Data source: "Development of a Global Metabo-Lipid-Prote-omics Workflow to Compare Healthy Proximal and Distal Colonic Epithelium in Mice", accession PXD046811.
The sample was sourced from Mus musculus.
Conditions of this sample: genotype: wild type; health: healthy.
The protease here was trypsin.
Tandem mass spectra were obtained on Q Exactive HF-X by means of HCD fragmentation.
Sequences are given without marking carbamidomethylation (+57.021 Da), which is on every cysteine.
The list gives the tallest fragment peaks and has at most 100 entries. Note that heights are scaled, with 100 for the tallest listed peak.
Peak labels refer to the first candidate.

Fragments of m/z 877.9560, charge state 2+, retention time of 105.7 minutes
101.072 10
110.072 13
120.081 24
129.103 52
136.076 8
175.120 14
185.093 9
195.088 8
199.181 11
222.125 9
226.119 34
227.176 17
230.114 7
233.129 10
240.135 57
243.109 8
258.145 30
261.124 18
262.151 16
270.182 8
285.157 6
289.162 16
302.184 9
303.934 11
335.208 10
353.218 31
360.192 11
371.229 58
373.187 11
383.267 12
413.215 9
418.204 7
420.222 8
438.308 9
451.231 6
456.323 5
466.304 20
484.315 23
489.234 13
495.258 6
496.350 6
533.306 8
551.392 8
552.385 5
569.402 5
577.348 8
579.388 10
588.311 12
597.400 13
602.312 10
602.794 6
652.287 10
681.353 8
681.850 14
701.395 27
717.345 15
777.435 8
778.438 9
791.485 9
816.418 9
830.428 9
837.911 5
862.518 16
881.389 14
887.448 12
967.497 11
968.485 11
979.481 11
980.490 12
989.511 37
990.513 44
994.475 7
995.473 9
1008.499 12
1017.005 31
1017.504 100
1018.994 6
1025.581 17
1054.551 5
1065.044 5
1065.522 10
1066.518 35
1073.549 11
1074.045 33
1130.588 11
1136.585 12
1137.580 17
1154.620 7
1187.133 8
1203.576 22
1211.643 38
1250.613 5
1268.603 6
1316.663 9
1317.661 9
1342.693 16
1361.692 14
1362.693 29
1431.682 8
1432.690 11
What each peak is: immonium Q 101.072, immonium F 120.081, immonium Y 136.076, y1 175.120, b3 285.157, b4 413.215, y5 577.348, y7 791.485, y8 862.518, y9 1025.581, y10 1154.620, y11 1211.643, y12 1342.693
Candidates:
  LGNQMGEYATLFALAR (prob. 90%)
Modified residues: none | Calculated mass: 1753.8821 Da | Error: +8.7 ppm | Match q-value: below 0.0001 | Precursor neutral mass: 1753.897 Da | Order not shown by the fragments: L1-N3, T10-L11, F12-A15
Probably co-isolated: EKLILPYVELDLHSYDLGIENR, charge 3, m/z 877.13; its peaks: b2 258.145, y2 289.162, b3 371.229, y3 418.204, b4 484.315, y5 588.311, b5 597.400, y6 701.395, y8 979.481, y9 1066.518, y10 1203.576, y11 1316.663